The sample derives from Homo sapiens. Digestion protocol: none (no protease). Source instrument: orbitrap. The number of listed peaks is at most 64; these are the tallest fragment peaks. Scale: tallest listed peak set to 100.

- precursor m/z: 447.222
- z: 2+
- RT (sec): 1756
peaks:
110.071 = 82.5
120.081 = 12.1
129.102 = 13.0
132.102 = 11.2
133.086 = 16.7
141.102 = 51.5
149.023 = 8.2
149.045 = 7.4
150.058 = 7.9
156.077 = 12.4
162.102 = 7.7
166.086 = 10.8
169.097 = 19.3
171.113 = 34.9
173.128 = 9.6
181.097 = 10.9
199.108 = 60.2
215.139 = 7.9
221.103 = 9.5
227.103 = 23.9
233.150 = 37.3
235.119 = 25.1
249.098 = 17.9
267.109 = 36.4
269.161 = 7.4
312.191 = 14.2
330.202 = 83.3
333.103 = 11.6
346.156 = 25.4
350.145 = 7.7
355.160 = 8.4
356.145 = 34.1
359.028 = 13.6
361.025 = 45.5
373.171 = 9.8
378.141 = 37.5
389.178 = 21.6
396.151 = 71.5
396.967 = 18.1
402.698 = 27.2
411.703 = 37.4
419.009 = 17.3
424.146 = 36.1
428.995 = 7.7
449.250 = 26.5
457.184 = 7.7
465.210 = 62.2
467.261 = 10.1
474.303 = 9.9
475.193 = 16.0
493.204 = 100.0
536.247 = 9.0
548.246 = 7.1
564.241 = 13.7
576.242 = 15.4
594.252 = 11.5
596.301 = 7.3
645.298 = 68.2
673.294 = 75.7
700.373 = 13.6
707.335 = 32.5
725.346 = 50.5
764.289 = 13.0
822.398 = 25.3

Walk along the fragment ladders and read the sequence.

Neutral mass 892.429 Da (precursor m/z 447.222, 2+).

The y-ion series, read from the C-terminus, with a start of 19.018 (water plus a proton):
y1 132.102: +113.084 = L/I
y2 233.150: +101.048 = T
y3 330.202: +97.052 = P
y4 467.261: +137.059 = H
y5 596.301: +129.040 = E
y6 725.346: +129.045 = E
y7 822.398: +97.052 = P
Spacing between the final y ion and MH+: 71.04 = A

From the N-terminus, the b series, with one proton (1.007) as its origin:
b2 169.097: +168.090 = a gap that could be A + P
b(n) 564.241: +395.144 = residues left unassigned
What remains between the final b ion and the whole peptide (MH+, less water)? 311.19 = residues left unassigned

Peptide match APEEHPTL; calc. mass 892.429 Da. These steps cannot tell L from I.

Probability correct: 0.99
Peak assignments: y(1) at 132.102, y(2) at 233.150, y(3) at 330.202, y(4) at 467.261, y(5) at 596.301, y(6) at 725.346, y(7) at 822.398, y(7)++ at 411.703, b(2) at 169.097, b(5) at 564.241, y(2)-H2O at 215.139, y(3)-H2O at 312.191, y(4)-H2O at 449.250, y(6)-H2O at 707.335, y(7)-H2O++ at 402.698, a(2) at 141.102, a(5) at 536.247, int(PEE) at 356.145, int(EEH-H2O) at 378.141, int(EEH) at 396.151, int(EHPT) at 465.210, int(PEEH) at 493.204, Imm-H at 110.071